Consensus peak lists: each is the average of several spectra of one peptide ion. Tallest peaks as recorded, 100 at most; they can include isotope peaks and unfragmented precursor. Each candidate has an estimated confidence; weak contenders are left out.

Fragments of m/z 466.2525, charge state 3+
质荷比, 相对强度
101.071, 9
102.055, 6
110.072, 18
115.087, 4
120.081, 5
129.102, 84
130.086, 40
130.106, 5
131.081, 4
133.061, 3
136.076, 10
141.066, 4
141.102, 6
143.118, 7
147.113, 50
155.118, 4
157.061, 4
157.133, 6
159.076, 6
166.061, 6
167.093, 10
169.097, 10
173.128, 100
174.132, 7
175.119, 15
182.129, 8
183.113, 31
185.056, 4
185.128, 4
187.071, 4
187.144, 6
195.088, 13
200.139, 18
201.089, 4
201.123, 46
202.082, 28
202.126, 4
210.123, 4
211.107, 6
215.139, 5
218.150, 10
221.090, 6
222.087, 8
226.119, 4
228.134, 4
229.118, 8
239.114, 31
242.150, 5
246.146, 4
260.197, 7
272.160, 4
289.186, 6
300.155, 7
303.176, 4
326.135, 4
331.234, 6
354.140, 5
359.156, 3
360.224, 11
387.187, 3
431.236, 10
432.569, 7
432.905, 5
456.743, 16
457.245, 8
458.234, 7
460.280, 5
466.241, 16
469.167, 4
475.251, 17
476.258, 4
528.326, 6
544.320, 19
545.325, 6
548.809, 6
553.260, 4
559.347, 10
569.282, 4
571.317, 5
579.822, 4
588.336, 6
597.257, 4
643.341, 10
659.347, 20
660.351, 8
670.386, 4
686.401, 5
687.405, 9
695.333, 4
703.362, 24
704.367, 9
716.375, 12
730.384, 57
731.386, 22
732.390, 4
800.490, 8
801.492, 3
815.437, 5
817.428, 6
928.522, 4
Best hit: THDN[+0.9840]KLQVEAIK, 99%
Explained intensity: 29%
From protein: Aspartate carbamoyltransferase regulatory chain (pyrI, P0A7F3)
Residues: 2-13
Order not fixed by the main ion series: none
Fragment matches:
y1-H2O 129.102
y1 147.113
y1-NH3 130.086
b2 239.114
immonium H 110.072
y5 559.347
y6 687.405
immonium Q 101.071
y7 800.490
y11^3+ 432.569
y2 260.197
VEA internal 300.155
immonium E 102.055
y3 331.234
y4 460.280
b3 354.140
y1-H2O 13C 130.106
y11^3+ 13C 432.905
y10^2+ 579.822
b4 469.167
b5 597.257
b10^2+ 569.282
y7 13C 801.492
DN[+0.9840]K internal 359.156

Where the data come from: Sampled organism(s): Escherichia coli. Fragmentation = HCD.